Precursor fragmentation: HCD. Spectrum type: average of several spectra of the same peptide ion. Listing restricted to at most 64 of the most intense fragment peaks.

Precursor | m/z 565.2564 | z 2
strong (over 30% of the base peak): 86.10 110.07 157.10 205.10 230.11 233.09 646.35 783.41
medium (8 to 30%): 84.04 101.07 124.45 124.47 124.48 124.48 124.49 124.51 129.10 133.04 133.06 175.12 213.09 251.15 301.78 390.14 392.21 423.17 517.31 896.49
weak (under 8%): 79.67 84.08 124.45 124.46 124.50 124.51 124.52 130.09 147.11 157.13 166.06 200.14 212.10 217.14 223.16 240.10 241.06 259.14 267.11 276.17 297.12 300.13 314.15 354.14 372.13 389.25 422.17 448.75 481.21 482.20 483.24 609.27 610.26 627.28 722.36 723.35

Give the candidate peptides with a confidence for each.
QAGGGQQLC[+57.0215]PN (secure)

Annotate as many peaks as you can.
84.04 -> immonium Q-NH3, 86.10 -> immonium L/I, 101.07 -> a1, 133.04 -> immonium C(cam), 133.06 -> y1, 212.10 -> y2-H2O, 213.09 -> y2-NH3, 230.11 -> y2, 240.10 -> b3-NH3, 297.12 -> b4-NH3, 300.13 -> int(GGGQ), 314.15 -> b4, 354.14 -> b5-NH3, 372.13 -> y3-H2O, 390.14 -> y3, 481.21 -> b6-H2O, 482.20 -> b6-NH3, 609.27 -> b7-H2O, 610.26 -> b7-NH3, 627.28 -> b7, 722.36 -> b8-H2O, 723.35 -> b8-NH3

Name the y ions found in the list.
y1, y2 and y3.

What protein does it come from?
Lipid kinase YegS (yegS, P76407), residues 203 to 213.